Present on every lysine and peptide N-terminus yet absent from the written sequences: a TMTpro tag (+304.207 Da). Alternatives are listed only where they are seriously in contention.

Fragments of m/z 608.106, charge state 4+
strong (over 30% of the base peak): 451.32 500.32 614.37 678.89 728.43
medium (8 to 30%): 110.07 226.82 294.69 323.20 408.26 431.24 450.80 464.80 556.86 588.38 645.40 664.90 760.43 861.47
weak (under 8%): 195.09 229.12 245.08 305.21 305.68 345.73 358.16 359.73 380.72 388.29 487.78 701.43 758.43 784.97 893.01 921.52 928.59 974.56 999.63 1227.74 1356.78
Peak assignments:
mz,ion
451.32,y1 +K
588.38,y2 +H
294.69,y2^2+
645.40,y3 +G
323.20,y3^2+
760.43,y4 +D
380.72,y4^2+
861.47,y5 +T
431.24,y5^2+
974.56,y6 +I
487.78,y6^2+
359.73,b4^2+
408.26,b5^2+ +P
928.59,b6 +I
464.80,b6^2+
999.63,b7 +A
500.32,b7^2+
556.86,b8^2+ +L
1227.74,b9 +D
614.37,b9^2+
1356.78,b10 +E
678.89,b10^2+
728.43,b11^2+ +V
784.97,b12^2+ +I
893.01,b14^2+ +TD
921.52,b15^2+ +G
701.43,b4-NH3
195.09,int GH
229.12,int LD
245.08,int DE
358.16,int LDE
110.07,Imm-H
305.21,whole tag
Best hit: RGSLPIALDEVITDGHK
Chance of being right: 99%
Chemical formula: C95[13C]14H183N25[15N]4O32
Monoisotopic mass: 2428.3935 Da
Intensity explained: 89%
Bond coverage: 13 of 16
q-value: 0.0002
Stretches of unproven order: R1-L4

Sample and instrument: The digesting enzyme was trypsin. Spectrometer: Orbitrap Fusion Lumos.